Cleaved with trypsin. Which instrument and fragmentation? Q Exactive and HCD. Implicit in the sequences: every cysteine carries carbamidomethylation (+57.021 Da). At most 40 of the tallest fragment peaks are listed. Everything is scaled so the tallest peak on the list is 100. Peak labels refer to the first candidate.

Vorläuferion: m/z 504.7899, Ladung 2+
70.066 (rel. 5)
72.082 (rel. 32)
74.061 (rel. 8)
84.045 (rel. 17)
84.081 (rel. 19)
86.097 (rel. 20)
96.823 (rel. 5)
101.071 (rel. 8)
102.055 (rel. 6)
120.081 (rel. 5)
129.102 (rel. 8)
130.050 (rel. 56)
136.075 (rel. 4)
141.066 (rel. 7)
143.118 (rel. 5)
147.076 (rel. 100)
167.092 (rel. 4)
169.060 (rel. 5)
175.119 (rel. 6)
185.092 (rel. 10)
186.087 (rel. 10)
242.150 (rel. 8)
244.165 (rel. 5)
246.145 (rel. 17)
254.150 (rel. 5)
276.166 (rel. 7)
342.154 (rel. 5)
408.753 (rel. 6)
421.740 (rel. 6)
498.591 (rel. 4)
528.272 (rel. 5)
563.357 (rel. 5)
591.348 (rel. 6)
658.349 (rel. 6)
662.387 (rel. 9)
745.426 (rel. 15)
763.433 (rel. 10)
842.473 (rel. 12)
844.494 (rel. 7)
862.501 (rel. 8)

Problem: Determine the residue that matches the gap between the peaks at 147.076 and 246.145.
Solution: The two peaks differ by 99.069; this matches valine (V), residue mass 99.068.

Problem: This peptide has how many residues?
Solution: Its length is 9 residues.

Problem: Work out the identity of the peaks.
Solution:
| m/z | ion |
|---|---|
| 147.076 | y1 +Q |
| 246.145 | y2 +V |
| 591.348 | b5 |
| 662.387 | b6 +A |
| 763.433 | b7 +T |
| 862.501 | b8 +V |
| 130.050 | y1-NH3 |
| 745.426 | b7-H2O |
| 844.494 | b8-H2O |
| 563.357 | a5 |
| 72.082 | Imm-V |
| 74.061 | Imm-T |
| 84.045 | Imm-Q-NH3 |
| 84.081 | Imm-K-NH3 |
| 86.097 | Imm-L/I |
| 101.071 | Imm-Q |
| 136.075 | Imm-Y |

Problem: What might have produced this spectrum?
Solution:
1. KLSYVATVQ	0.98

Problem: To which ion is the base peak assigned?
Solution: It is y1 at m/z 147.076: the last residue (Q), charge 1+.